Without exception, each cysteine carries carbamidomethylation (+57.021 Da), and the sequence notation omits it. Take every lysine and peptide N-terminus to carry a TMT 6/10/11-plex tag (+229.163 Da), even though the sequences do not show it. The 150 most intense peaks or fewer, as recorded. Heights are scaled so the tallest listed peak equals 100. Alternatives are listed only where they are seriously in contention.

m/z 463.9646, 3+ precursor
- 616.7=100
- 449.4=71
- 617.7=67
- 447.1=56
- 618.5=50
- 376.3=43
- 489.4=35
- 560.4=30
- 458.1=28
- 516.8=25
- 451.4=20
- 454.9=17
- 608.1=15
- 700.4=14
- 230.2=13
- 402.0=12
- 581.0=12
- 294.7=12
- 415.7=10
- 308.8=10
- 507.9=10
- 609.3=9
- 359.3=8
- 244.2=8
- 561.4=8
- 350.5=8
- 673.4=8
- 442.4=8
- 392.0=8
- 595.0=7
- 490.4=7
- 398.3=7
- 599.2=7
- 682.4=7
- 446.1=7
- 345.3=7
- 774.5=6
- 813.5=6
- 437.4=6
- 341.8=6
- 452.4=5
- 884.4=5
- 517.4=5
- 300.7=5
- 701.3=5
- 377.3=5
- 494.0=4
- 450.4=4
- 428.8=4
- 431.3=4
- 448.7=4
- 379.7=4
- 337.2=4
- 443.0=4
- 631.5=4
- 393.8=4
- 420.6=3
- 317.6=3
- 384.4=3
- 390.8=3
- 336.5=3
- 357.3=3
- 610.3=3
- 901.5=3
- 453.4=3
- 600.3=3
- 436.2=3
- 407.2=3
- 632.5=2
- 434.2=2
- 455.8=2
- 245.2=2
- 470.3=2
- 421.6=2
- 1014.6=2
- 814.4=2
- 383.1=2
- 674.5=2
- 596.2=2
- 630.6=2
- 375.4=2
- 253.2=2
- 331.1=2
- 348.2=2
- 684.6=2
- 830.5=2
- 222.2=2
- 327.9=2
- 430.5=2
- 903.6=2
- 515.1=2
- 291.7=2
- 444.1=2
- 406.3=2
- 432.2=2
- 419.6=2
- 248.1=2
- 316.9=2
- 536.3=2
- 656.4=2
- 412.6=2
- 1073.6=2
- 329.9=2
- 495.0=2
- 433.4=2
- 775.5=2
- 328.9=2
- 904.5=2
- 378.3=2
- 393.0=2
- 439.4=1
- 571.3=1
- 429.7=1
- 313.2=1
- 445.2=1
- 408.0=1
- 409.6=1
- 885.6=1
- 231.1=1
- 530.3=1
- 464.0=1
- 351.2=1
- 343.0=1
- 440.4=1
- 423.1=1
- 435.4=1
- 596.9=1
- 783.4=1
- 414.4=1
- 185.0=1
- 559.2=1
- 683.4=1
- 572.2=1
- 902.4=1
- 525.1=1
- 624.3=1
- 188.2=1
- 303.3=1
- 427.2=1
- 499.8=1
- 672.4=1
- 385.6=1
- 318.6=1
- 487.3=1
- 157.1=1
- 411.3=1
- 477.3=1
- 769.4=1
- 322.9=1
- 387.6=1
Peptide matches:
#1 TRETLALK	very high
Formula: C56[13C]8H114N14[15N]2O17
Mass error: -2.7 ppm
Cleavages seen: 7 of 7
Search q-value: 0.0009
Stretches of unproven order: none
Interpreted peaks: 244.2 [b(2)++] | 308.8 [b(3)++] | 331.1 [b(1)+] | 337.2 [y(4)++] | 359.3 [b(4)++ or y(1)-NH3+] | 376.3 [y(1)+] | 377.3 [y(1)+ iso1] | 415.7 [b(5)++] | 451.4 [b(6)++] | 458.1 [p-H2O+++] | 489.4 [y(2)+] | 490.4 [y(2)+ iso1] | 507.9 [b(7)++] | 560.4 [y(3)+] | 561.4 [y(3)+ iso1] | 673.4 [y(4)+] | 674.5 [y(4)+ iso1] | 700.4 [b(4)-NH3+] | 701.3 [b(4)-NH3+ iso1] | 774.5 [y(5)+] | 775.5 [y(5)+ iso1] | 901.5 [b(6)+] | 902.4 [b(6)+ iso1] | 1014.6 [b(7)+]

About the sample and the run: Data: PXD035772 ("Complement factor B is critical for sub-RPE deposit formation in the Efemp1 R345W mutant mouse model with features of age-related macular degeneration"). The analysed material came from Mus musculus. Peptides were generated by digestion with trypsin. Fragmentation: CID; instrument: Orbitrap Fusion Lumos. The fragment scans are low resolution (about ±0.5 m/z).